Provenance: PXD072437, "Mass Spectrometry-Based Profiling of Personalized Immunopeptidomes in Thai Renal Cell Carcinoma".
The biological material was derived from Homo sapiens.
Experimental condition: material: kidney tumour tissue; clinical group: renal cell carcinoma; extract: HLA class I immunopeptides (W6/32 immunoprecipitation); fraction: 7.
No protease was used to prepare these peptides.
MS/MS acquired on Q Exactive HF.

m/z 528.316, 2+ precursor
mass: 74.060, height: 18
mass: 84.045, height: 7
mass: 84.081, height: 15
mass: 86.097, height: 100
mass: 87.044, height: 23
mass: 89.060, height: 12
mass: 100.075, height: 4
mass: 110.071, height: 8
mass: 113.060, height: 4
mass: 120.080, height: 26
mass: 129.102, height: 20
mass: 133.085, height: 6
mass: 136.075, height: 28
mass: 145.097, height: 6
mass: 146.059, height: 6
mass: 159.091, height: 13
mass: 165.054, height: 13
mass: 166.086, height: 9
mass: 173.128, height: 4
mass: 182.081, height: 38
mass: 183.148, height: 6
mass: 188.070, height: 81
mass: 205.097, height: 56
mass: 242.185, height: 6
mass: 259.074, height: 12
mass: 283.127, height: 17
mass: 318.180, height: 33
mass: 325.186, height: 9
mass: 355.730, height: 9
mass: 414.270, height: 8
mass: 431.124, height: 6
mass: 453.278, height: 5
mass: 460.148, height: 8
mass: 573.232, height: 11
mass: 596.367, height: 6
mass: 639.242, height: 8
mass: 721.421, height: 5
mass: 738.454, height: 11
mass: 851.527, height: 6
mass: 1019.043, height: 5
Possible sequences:
- KLNPALTLW, favoured
- KIIQTPGLW, outside chance
Annotated peaks, assuming the first: 205.097 -> y_1, 318.180 -> y_2, 242.185 -> b_2, 453.278 -> b_4, 738.454 -> b_7, 851.527 -> b_8, 721.421 -> b_7-NH3, 325.186 -> int LNP, 74.060 -> imm T, 84.081 -> imm K-NH3, 86.097 -> imm L/I, 159.091 -> imm W